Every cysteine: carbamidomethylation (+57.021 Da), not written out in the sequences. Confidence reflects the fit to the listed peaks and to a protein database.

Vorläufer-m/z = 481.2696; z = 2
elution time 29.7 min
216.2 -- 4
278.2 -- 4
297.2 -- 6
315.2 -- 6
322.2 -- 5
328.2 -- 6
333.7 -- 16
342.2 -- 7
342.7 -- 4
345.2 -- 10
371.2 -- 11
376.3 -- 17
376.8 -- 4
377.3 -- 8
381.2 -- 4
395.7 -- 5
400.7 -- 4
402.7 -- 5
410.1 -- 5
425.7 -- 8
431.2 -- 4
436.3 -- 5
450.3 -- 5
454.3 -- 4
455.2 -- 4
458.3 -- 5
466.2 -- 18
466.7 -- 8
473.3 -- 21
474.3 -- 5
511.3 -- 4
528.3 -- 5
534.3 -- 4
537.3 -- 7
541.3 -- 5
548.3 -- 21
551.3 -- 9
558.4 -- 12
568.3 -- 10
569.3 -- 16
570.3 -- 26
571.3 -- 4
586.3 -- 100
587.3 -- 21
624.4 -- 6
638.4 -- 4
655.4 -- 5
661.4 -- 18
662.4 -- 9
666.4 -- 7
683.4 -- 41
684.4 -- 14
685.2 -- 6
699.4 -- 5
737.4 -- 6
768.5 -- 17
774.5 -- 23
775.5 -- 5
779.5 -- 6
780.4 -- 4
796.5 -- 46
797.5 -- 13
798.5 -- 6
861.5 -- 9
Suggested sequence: SKEQLPIF
Assignment confidence: very strong
Modifications: none; Formula: C45H72N10O13; Monoisotopic mass: 960.5280 Da; Precursor mass error: -3.5 ppm; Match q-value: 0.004; Source protein: Transcription factor A, mitochondrial (TFAM, Q00059); Protein's organism: Homo sapiens; Neutral mass: 960.525 Da
Matched peaks: {"y3": 376.3, "b2": 216.2, "b3": 345.2, "b4": 473.3, "b5": 586.3, "b6": 683.4, "b7": 796.5, "b3-NH3": 328.2, "b4-H2O": 455.2, "b5-H2O": 568.3, "b5-NH3": 569.3, "b6-NH3": 666.4, "b7-NH3": 779.5, "a5": 558.4, "a6": 655.4, "a7": 768.5, "b4 M+1": 474.3, "b5 M+1": 587.3, "b6 M+1": 684.4, "b7-NH3 M+1": 780.4, "b7 M+1": 797.5}

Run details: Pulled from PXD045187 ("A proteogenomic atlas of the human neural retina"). Origin (species): Homo sapiens. Conditions of this sample: material: neural retina; clinical group: healthy (no visual impairment). The digestion used chymotrypsin. The instrument in this experiment was timsTOF Pro 2. Expect fragment mass errors of up to 0.5 m/z.